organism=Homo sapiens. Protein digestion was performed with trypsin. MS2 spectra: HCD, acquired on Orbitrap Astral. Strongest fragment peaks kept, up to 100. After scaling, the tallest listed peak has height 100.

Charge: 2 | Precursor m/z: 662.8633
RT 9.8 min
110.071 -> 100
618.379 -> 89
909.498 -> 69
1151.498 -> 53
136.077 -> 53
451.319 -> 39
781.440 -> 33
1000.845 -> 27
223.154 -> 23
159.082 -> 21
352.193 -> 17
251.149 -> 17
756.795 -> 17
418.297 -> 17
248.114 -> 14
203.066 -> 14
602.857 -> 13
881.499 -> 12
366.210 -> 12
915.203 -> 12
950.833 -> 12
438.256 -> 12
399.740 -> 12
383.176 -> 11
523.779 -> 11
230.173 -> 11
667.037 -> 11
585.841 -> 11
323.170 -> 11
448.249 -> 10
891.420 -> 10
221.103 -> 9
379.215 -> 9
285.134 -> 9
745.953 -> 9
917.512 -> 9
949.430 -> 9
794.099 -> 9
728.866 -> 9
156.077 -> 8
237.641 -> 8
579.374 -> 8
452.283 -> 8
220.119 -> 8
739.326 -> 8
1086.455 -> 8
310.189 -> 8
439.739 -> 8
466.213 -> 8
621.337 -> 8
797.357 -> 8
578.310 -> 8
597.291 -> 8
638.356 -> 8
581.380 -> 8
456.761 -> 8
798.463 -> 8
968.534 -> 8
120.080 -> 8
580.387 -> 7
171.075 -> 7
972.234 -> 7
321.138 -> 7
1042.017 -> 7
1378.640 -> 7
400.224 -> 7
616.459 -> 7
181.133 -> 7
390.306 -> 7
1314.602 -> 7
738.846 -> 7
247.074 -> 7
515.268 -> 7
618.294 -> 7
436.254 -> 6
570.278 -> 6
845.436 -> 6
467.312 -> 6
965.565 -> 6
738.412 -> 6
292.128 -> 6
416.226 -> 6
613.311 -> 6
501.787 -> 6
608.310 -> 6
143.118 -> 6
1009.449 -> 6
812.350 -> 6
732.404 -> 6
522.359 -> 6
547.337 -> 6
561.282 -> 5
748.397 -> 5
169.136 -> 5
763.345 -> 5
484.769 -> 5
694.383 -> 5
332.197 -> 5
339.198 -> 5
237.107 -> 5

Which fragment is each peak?
y3 +HLF 416.226, b1 +(+304.21)-L 418.297, b2 +E 547.337, b3 +A 618.379, b4 +Y 781.440, b5 +Q 909.498, b6²⁺ +H 523.779, b6-NH3²⁺ 515.268, a1 390.306, a5 881.499, immonium H 110.071, immonium F 120.080, immonium Y 136.077

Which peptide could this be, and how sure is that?
#1 (+304.21)-LEAYQHLF (prob. 95%)